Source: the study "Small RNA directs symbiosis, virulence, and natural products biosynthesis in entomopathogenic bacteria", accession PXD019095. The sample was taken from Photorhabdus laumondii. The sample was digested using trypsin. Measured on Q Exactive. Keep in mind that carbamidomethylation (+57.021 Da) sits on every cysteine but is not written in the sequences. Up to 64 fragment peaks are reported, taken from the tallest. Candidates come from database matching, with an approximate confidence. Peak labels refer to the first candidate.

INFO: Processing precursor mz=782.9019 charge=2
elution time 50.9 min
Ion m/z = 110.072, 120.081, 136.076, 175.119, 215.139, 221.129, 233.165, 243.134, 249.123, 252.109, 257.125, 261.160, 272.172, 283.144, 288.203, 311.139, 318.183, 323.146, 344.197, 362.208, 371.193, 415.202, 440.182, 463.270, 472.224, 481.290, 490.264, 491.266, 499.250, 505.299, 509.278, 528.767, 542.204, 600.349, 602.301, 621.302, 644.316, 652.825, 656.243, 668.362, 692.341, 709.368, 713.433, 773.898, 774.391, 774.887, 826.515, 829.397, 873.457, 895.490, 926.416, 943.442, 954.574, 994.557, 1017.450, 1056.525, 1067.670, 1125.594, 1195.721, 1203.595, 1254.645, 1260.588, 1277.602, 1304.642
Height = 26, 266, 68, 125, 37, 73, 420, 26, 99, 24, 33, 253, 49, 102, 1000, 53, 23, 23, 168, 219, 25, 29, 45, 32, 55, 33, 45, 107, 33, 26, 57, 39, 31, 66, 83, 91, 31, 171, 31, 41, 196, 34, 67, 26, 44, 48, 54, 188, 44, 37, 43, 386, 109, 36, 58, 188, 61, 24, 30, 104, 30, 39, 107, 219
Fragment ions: 288.20 y2, 233.17 a2, 943.44 y8, 120.08 Imm-F, 261.16 b2, 1304.64 y11, 362.21 b3, 692.34 y6, 829.40 y7, 1056.53 y9, 652.83 y11++, 344.20 b3-H2O, 175.12 y1, 1277.60 b11, 491.27 b4-H2O, 1203.60 y10, 249.12 internal TF, 621.30 y5, 602.30 y10++, 221.13 internal TF-CO, 509.28 b4, 472.22 y8++, 774.89 parent-NH3++ isotope, 490.26 y4, 873.46 b7, 774.39 parent-NH3++, 926.42 y8-NH3, 528.77 y9++, 215.14 internal IT, 709.37 y12++, 644.32 y11-NH3++, 415.20 y7++, 110.07 Imm-H, 773.90 parent-H2O++, 252.11 internal NH, 323.15 internal NHA
Putative peptide: FITFINHAMSDIR, 99%
Mods: none
Monoisotopic mass: 1563.7868 Da
Protein match: Acetyltransferase component of pyruvate dehydrogenase complex (aceF, A0A6L9JLF1)
Residues: 516-528
Observed mass: 1563.789 Da
Residues the ladder does not order: S10-D11
Likely interfering peptide: FYEMVQVYGSTLK, charge 2, m/z 782.89; its peaks: 311.14 b2, 440.18 b3, 505.30 y5, 668.36 y6, 895.49 y8, 994.56 y9, 1125.59 y10, 1254.65 y11